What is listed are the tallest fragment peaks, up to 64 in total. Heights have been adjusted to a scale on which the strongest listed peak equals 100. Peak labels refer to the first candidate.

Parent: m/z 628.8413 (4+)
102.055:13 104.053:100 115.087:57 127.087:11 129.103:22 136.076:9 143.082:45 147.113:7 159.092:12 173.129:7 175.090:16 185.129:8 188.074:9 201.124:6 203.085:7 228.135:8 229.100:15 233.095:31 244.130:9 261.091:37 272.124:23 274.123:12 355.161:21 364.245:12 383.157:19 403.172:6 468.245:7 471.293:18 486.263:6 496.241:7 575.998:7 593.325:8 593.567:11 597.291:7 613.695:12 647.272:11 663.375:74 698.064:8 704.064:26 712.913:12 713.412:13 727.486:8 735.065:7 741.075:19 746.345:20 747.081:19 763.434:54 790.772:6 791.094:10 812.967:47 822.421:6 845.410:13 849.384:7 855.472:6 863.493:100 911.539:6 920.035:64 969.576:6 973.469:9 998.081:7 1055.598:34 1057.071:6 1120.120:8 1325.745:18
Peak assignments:
863.493  y15++
104.053  M immonium
663.375  y11++
920.035  y16++
115.087  a2+
763.434  y13++
812.967  y14++
143.082  b2+
261.091  ME internal
1055.598  y19++
233.095  ME-CO internal
704.064  y19+++
272.124  N(+0.98)GV internal
129.103  y1-H2O+
747.081  y20+++
471.293  y4+
1325.745  y11+
175.090  AM-CO internal
102.055  E immonium
713.412  y12++ isotope
712.913  y12++
274.123  b3+
364.245  y6++
613.695  y16+++
244.130  DK internal
593.325  y21++++
228.135  QV internal
727.486  y6+
1120.120  y20++
998.081  y18++
147.113  y1+
203.085  AM internal
173.129  TV-CO internal
575.998  y15+++
969.576  y17++
201.124  TV internal
ID: AAMEN(+0.98)GVLTVTVPKEEDKKPQVK (confidence 0.95)
Formula: C109H186N28O37S; Matched intensity: 77%; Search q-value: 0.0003

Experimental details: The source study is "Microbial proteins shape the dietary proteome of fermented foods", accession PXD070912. Sample details: material: tempeh; extract: SDS lysate, S-Trap tryptic peptides. The digesting enzyme was trypsin. Run on Orbitrap Exploris 480, fragmented with HCD.